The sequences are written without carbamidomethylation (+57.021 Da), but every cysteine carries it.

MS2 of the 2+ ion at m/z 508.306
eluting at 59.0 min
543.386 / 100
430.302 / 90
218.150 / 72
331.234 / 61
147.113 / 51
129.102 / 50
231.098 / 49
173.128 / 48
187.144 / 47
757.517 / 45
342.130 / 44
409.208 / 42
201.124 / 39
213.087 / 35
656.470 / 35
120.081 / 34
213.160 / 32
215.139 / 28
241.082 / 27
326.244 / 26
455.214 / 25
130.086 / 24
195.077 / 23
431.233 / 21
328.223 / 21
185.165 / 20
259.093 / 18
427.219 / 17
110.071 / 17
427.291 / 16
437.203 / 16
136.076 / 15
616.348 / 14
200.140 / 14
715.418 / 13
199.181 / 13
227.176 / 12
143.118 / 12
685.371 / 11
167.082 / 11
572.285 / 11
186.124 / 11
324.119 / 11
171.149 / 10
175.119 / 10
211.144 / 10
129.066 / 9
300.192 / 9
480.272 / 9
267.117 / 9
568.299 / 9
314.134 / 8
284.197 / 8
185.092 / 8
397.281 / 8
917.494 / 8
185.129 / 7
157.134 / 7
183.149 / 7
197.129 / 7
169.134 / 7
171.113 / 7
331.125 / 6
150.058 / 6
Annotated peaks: 147.113 y(1) +K | 218.150 y(2) +A | 331.234 y(3) +L | 430.302 y(4) +V | 543.386 y(5) +I | 656.470 y(6) +L | 757.517 y(7) +T | 259.093 b(2) +EE | 685.371 b(6) | 129.102 y(1)-18 | 130.086 y(1)-17 | 200.140 y(2)-18 | 201.124 y(2)-17 | 241.082 b(2)-18 | 342.130 b(3)-18 | 455.214 b(4)-18 | 568.299 b(5)-18 | 231.098 a(2) | 157.134 int(LA-28) | 185.129 int(LA) | 185.165 int(IV-28) | 187.144 int(TL-28) | 197.129 int(TL-18) | 199.181 int(LI-28) | 213.160 int(IV) | 215.139 int(TL) | 227.176 int(LI) | 284.197 int(VLA) | 326.244 int(LIV) | 328.223 int(TLI) | 397.281 int(IVLA) | 427.291 int(TLIV)
Leading candidate: EETLIVLAK (confidence 0.99)
Chemical formula: C46H82N10O15; Calculated monoisotopic mass: 1014.5961 Da; Explained intensity: 68%; Backbone bonds with an ion: 7 of 8; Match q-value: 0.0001; Observed mass: 1014.597 Da; Residues whose order the peaks leave open: none

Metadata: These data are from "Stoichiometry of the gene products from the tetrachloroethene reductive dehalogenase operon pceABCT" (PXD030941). Sampled organism(s): Dehalobacter restrictus. The peptides result from digestion with trypsin. Spectra were recorded on Orbitrap Exploris 480 using HCD fragmentation.